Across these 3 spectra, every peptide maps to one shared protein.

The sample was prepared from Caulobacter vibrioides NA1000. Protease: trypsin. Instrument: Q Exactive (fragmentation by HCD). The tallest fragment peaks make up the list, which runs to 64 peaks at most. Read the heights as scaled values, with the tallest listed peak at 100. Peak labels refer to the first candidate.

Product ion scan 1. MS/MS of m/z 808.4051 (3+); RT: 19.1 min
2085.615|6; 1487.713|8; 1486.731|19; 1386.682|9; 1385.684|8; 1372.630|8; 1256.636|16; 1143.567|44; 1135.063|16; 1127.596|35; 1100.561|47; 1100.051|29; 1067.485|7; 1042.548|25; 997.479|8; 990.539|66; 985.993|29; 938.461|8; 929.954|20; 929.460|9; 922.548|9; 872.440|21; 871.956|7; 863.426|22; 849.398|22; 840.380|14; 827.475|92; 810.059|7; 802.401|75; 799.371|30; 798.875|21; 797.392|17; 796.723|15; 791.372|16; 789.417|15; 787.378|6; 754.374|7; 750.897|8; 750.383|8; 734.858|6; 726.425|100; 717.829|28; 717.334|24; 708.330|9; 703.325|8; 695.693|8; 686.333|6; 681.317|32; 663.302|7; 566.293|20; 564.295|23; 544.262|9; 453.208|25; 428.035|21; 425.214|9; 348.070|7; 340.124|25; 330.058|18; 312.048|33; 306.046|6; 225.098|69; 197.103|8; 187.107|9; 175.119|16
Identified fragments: y1+ at 175.119, y6+ at 726.425, y7+ at 827.475, y8+ at 990.539, y9+ at 1127.596, y9++ at 564.295, y10+ at 1256.636, y11+ at 1385.684, y12+ at 1486.731, y14++ at 871.956, y15++ at 929.460, y16++ at 985.993, y17++ at 1042.548, y18++ at 1100.051, y19++ at 1143.567, b2+ at 225.098, b3+ at 340.124, b4+ at 453.208, b5+ at 566.293, b6+ at 681.317, b12++ at 717.334, b13++ at 798.875, b14++ at 849.398, y12-H2O++ at 734.858, y14-NH3++ at 863.426, y19-NH3++ at 1135.063, b6-H2O+ at 663.302, b7-H2O+ at 791.372, b12-H2O++ at 708.330, b14-H2O++ at 840.380, a2+ at 197.103, a4+ at 425.214, precursor-H2O+++ at 802.401, b13++ M+1 at 799.371, y18++ M+1 at 1100.561, y11+ M+1 at 1386.682
Candidate: HSDIIDQKTEEHYTPLNNIR
Match probability: 99%

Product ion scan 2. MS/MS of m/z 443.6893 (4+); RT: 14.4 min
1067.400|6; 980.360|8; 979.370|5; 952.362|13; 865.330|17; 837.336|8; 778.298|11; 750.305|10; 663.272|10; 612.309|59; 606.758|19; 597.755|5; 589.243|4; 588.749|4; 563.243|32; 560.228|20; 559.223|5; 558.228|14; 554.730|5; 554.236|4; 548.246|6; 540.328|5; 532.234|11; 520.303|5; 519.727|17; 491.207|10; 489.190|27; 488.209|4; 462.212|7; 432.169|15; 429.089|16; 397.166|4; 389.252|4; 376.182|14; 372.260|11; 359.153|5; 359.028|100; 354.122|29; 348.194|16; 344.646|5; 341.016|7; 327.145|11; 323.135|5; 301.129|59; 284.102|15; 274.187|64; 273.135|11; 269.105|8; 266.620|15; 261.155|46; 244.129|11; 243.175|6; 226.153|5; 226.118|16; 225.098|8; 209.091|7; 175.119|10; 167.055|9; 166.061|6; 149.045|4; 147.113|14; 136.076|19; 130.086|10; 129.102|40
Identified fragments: y1+ at 147.113, y2+ at 261.155, y3+ at 376.182, y4+ at 491.207, y7++ at 462.212, y8++ at 519.727, y9++ at 563.243, y10++ at 606.758, b2+ at 301.129, b3+ at 432.169, b4+ at 489.190, b5+ at 560.228, y1-H2O+ at 129.102, y1-NH3+ at 130.086, y2-NH3+ at 244.129, y3-NH3+ at 359.153, y9-H2O++ at 554.236, y9-NH3++ at 554.730, y10-H2O++ at 597.755, b10-NH3++ at 559.223, a2+ at 273.135, a5+ at 532.234, HMGA internal at 397.166, SDRE internal at 488.209, DREF internal at 548.246, Imm-Y at 136.076
Candidate: YHMGASSDREFDDNK
Match probability: 99%

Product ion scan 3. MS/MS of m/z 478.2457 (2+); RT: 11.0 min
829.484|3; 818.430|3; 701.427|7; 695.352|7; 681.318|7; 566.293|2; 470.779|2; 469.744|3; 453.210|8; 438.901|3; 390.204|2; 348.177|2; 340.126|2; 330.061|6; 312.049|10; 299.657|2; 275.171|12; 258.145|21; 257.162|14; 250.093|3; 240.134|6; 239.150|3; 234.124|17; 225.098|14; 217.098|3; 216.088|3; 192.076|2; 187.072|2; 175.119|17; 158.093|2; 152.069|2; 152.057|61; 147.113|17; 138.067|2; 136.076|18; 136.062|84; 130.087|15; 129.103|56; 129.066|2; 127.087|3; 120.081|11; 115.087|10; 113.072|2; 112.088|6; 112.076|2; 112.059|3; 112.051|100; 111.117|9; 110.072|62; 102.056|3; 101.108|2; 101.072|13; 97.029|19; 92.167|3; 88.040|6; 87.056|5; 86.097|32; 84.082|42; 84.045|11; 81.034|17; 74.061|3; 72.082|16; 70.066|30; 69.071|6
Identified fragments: y1+ at 147.113, y2+ at 275.171, y3+ at 390.204, y7+ at 818.430, b2+ at 225.098, b3+ at 340.126, b4+ at 453.210, b5+ at 566.293, b6+ at 681.318, y1-H2O+ at 129.103, y1-NH3+ at 130.087, y2-H2O+ at 257.162, y2-NH3+ at 258.145, Imm-Q-NH3 at 84.045, Imm-K-NH3 at 84.082, Imm-L/I at 86.097, Imm-D at 88.040, Imm-Q at 101.072, Imm-K at 101.108, Imm-H at 110.072
Candidate: HSDIIDQK
Match probability: 99%

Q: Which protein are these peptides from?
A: 2-oxoglutarate dehydrogenase E1 component (sucA, A0A0H3C4B5).

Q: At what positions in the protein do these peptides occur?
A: YHMGASSDREFDDNK (333-347), HSDIIDQK (669-676), HSDIIDQKTEEHYTPLNNIR (669-688).

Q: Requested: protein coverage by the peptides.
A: Coverage: 35 of 987 residues, 4%.